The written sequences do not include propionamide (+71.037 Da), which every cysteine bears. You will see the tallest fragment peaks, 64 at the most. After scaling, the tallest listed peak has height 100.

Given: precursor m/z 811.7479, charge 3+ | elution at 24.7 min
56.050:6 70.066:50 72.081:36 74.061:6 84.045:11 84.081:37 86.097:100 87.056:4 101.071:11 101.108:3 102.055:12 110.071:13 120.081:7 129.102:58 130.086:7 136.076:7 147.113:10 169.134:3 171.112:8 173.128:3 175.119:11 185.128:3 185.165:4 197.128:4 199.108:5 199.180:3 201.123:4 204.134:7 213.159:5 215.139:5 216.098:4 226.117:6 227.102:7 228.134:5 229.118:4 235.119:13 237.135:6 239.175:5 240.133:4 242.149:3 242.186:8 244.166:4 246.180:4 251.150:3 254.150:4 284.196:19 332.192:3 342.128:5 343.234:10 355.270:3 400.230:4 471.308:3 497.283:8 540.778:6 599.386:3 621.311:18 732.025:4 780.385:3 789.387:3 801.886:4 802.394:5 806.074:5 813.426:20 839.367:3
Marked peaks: 147.113 = y1 +K; 74.061 = y1++; 204.134 = y2 +G; 332.192 = y4 +AG; 789.387 = y8; 129.102 = y1-H2O; 130.086 = y1-NH3; 240.133 = b2-H2O; 101.108 = a1; 806.074 = precursor-NH3+++; 70.066 = immonium P; 72.081 = immonium V; 84.045 = immonium E-H2O; 84.081 = immonium K-NH3; 86.097 = immonium L/I; 87.056 = immonium N; 102.055 = immonium E; 136.076 = immonium Y
Match: KEGSYSSLSPPTLTPVM[+15.9949]PVNAGGK [40%]; something unlisted [60%]
Precursor neutral mass: 2432.222 Da

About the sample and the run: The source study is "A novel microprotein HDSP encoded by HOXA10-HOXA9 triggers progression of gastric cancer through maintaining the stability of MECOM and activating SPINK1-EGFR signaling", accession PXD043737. This sample is of Homo sapiens origin. Proteolysis: trypsin. MS/MS on Q Exactive HF, fragmentation by HCD.